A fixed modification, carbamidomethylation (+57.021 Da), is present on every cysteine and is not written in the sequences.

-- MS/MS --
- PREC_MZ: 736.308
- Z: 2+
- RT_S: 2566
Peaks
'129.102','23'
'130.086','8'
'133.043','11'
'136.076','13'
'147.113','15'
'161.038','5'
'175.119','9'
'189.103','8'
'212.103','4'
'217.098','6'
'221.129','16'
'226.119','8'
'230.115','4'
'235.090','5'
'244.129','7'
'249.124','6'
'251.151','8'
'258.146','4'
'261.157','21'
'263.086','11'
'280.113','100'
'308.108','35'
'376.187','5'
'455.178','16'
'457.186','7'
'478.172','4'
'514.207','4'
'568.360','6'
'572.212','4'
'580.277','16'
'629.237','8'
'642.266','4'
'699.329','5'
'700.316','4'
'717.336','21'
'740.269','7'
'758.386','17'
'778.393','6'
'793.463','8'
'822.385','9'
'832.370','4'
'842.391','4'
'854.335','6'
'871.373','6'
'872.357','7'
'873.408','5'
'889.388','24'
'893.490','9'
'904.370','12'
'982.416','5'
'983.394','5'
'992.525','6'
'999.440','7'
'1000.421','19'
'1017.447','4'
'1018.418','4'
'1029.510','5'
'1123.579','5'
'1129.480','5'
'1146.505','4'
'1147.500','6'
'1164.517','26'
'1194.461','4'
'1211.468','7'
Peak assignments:
147.113,y(1)
261.157,y(2)
376.187,y(3)
580.277,y(5)
717.336,y(6)
832.370,y(7)
889.388,y(8)
1017.447,y(9)
1164.517,y(10)
308.108,b(2)
455.178,b(3)
1211.468,b(10)
129.102,y(1)-H2O
130.086,y(1)-NH3
244.129,y(2)-NH3
699.329,y(6)-H2O
700.316,y(6)-NH3
871.373,y(8)-H2O
872.357,y(8)-NH3
999.440,y(9)-H2O
1000.421,y(9)-NH3
1146.505,y(10)-H2O
1147.500,y(10)-NH3
133.043,a(1)
280.113,a(2)
457.186,internal DHGF
Peptide call: CFFQGDHGFDNK 99%
Calculated mass: 1470.5986 Da | Matched intensity: 61%

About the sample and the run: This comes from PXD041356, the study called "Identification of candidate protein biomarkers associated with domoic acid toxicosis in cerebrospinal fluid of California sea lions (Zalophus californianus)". Material from Zalophus californianus was analysed. Sample conditions: material: cerebrospinal fluid; setting: stranded animals in rehabilitation, collected post-mortem. The proteins underwent trypsin digestion. The peptides were measured on Orbitrap Fusion Lumos.